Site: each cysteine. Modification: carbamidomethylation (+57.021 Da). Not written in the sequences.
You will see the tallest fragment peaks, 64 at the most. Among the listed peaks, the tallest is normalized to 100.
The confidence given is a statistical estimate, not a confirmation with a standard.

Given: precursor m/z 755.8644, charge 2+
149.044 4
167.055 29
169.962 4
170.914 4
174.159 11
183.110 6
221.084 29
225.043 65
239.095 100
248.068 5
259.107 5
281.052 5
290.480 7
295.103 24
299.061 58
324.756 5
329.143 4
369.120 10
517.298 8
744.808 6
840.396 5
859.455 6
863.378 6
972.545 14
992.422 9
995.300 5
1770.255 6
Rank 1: SCQYLDNIGAELK
Reliability: 90%
Other contenders: none
Precursor mass error: +0.6 ppm | Cleavages seen: 4 of 12 | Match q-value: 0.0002 | Source protein: Uncharacterized protein ZK1098.2 (ZK1098.2, P34601) | Residues: 180-192 | Observed mass: 1509.714 Da | Order not fixed by the main ion series: S1-C2, Q3-Y4, D6-I8, G9-K13
Explained peaks: b2 (248.068); y5 (517.298); y8 (859.455); y9 (972.545)

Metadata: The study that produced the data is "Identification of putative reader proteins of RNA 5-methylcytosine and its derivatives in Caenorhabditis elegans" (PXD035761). The analysed material came from Caenorhabditis elegans. RNA pulldown study to find proteins that read 5-methylcytosine (m5C) and its oxidised derivatives (hm5C, hm5Cm, f5C) in C. elegans. Biotinylated RNA baits carrying modified cytosines in single-strand, double-strand and loop contexts were incubated with whole-worm lysates from gravid adults, with beads-only and unmodified-C baits as controls, in biological triplicate. Sample conditions: material: whole worm lysate, RNA bait pulldown; time: gravid adult; medium: NGM plates with E. coli HB101. Proteolysis: trypsin. Recorded on Q Exactive. Fragments with a clear isotope pattern were recalculated as singly charged ions.